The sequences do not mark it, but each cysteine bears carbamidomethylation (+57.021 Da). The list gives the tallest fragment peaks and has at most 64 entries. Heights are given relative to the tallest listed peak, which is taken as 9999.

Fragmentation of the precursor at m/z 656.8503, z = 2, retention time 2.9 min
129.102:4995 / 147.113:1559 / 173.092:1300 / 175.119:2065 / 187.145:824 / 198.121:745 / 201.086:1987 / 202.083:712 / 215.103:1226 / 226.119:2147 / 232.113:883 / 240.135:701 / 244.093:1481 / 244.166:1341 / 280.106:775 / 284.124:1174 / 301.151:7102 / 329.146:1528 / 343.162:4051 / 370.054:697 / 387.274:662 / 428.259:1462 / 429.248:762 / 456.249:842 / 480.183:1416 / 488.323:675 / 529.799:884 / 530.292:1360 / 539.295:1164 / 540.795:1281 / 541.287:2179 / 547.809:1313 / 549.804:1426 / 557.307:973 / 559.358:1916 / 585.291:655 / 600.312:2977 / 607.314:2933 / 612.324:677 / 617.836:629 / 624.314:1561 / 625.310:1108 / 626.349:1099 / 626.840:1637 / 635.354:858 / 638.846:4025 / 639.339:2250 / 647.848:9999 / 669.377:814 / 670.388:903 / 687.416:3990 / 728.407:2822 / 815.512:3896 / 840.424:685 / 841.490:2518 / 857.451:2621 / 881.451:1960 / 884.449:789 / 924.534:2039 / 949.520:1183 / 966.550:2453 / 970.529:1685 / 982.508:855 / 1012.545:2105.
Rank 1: VDQIEKGNKPQG, probability 99%
Chemical formula: C55H93N17O20; Mass error: +5.9 ppm; Matched intensity: 43%; Observed mass: 1311.686 Da; Order taken from the database: G7-N8, P10-G12
Marked peaks: y3 +PQG at 301.151, y4 +K at 429.248, y6 +GN at 600.312, y7 +K at 728.407, y8 +E at 857.451, y9 +I at 970.529, y10 2+ +Q at 549.804, y11 2+ +D at 607.314, b2 +VD at 215.103, b3 +Q at 343.162, b4 +I at 456.249, b5 +E at 585.291, b8 +KGN at 884.449, b9 +K at 1012.545, y3-NH3 at 284.124, y8-NH3 at 840.424, y10-H2O 2+ at 540.795, y10-NH3 2+ at 541.287, parent-H2O 2+ at 647.848, PQ internal at 226.119, DQ internal at 244.093

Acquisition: Peptides were produced with trypsin as the protease. Peptide fragmentation: HCD.